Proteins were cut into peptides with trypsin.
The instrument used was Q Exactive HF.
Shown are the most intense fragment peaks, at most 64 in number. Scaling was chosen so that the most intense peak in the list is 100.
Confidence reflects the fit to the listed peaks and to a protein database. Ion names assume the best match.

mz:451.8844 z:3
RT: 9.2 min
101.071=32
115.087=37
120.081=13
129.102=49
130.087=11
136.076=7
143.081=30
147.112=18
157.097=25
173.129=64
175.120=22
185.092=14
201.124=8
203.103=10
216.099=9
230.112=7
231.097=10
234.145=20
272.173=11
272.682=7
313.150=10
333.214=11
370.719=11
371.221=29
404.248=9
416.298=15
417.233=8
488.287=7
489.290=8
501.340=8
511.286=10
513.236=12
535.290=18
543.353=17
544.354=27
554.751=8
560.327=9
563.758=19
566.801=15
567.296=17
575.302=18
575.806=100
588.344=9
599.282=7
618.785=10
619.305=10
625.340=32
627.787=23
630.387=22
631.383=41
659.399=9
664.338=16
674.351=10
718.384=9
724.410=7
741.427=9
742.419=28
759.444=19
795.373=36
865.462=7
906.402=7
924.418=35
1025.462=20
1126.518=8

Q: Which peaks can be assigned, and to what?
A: y1 = 147.112; y3 = 404.248; y4 = 535.290; y5 = 664.338; y6 = 795.373; y7 = 924.418; y8 = 1025.462; y8^2 = 513.236; y9 = 1126.518; y9^2 = 563.758; y10^2 = 599.282; y11^2 = 627.787; b2 = 157.097; y1-NH3 = 130.087; y7-H2O = 906.402; y9-H2O^2 = 554.751; y11-H2O^2 = 618.785; a2 = 129.102; internal-GAT = 230.112

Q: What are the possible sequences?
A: VGATTEMEMKEK
Probability: 0.99

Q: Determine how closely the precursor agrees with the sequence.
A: Calculated m/z: 451.8845; error: -0.2 ppm.

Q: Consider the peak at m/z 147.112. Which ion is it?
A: m/z 147.112 corresponds to y1, i.e. the last residue (K), charge 1+.

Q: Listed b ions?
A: b2.